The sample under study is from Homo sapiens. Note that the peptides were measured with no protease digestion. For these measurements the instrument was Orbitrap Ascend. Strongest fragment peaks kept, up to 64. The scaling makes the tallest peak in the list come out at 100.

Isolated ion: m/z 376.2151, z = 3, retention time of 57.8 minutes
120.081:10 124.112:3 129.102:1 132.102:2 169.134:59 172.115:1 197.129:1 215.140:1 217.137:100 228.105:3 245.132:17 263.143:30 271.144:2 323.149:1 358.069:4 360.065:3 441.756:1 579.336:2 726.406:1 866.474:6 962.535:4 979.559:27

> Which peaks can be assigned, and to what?
979.559 (y8+), 245.132 (b2+), 120.081 (imm. F), 962.535 (y8-NH3+), 579.336 (y5+), 132.102 (y1+), 726.406 (y6+), 441.756 (y7++)

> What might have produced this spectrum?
{"FPRFPHRGL": 0.99}

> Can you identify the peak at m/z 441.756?
The peak at m/z 441.756 is y7++: the last 7 residues (RFPHRGL), charge 2+.

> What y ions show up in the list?
y1, y5, y6, y7 and y8.